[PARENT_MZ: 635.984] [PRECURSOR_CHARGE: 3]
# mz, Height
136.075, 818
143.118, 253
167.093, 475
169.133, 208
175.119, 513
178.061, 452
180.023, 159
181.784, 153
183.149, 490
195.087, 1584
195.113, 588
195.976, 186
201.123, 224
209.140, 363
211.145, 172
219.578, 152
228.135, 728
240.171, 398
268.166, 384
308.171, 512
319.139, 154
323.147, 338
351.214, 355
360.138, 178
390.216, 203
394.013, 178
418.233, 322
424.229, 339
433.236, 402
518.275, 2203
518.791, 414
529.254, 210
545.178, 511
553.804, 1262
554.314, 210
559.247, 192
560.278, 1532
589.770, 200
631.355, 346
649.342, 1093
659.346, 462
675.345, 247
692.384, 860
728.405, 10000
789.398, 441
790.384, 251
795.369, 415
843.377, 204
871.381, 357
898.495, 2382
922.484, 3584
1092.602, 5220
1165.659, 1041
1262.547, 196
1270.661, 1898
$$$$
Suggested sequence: LNVHGGAC(triox)ALGHPIGASGAR [0.90]
Modifications: trioxidation on C8 | Theoretical neutral mass: 1904.9275 Da | Bond coverage: 12 of 19 | Precursor neutral mass: 1904.930 Da | Residues whose order the peaks leave open: L1-N2, H4-A7, G15-A16, S17-A19
Fragment assignments: 175.119 = y1 +R, 390.216 = y4 +SGA, 518.275 = y6 +GA, 631.355 = y7 +I, 728.405 = y8 +P, 433.236 = y9^2 +H, 922.484 = y10 +G, 553.804 = y12^2 +AL, 790.384 = y17^2, 560.278 = y18^3 +V, 228.135 = b2 +LN, 649.342 = b7, 871.381 = b9 +C(triox)A, 589.770 = b12^2 +LGH, 424.229 = y9-H2O^2, 843.377 = a9, 167.093 = HG-CO internal, 183.149 = PI-CO internal, 195.087 = HG internal, 211.145 = PI internal, 268.166 = PIG internal, 308.171 = LGH internal, 323.147 = HGGA internal

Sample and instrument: Organism of origin: Pseudomonas aeruginosa BWHPSA046. Conditions of this sample: strain: PAO1; material: total cell lysate; extract: streptavidin enrichment of desthiobiotin-clicked proteins. Cleaved with trypsin. Which instrument? Q Exactive Plus. Note that fragments of known charge are reported as if singly charged.